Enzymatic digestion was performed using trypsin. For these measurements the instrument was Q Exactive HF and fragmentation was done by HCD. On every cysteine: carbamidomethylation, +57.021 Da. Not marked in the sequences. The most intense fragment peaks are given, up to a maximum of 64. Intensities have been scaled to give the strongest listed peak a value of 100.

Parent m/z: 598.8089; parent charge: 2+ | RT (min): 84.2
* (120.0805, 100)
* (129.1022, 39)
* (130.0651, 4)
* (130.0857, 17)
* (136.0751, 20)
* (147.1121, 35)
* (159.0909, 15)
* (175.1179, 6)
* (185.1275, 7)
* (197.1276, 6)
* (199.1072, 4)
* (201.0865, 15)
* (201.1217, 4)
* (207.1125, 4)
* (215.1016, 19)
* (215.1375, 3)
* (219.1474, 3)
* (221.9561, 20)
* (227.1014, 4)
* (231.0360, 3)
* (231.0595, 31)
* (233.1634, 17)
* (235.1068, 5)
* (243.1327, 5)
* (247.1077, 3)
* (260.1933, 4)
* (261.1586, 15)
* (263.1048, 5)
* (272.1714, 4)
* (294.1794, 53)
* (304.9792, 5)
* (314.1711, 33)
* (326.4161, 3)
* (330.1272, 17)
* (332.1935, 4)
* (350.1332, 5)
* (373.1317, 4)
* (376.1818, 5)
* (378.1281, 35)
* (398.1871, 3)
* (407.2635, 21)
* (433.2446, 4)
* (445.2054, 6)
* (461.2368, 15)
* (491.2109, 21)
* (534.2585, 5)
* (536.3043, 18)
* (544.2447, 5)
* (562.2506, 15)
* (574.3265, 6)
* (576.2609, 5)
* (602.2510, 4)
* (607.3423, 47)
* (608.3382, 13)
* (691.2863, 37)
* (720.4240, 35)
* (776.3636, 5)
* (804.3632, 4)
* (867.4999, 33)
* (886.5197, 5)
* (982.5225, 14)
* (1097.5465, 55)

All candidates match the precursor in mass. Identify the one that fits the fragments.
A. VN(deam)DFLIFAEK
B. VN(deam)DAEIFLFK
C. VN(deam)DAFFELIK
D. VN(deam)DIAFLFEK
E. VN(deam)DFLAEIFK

Best fit: E
The counts of b and y ions that match are 8 for A, 8 for B, 7 for C, 7 for D and 11 for E.

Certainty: 0.99
Peak assignments: 120.0805 (imm(F)), 129.1022 (y1-H2O), 130.0857 (y1-NH3), 147.1121 (y1), 185.1275 (internal-LA), 201.0865 (internal-AE), 215.1016 (b2), 215.1375 (internal-EI-CO), 231.0595 (internal-N(deam)D), 233.1634 (internal-FL-CO), 243.1327 (internal-EI), 261.1586 (internal-FL), 294.1794 (y2), 314.1711 (internal-LAE), 330.1272 (b3), 332.1935 (internal-FLA), 376.1818 (internal-DFL), 378.1281 (internal-N(deam)DF), 407.2635 (y3), 461.2368 (internal-FLAE), 491.2109 (internal-N(deam)DFL), 536.3043 (y4), 607.3423 (y5), 720.4240 (y6), 867.4999 (y7), 982.5225 (y8), 1097.5465 (y9)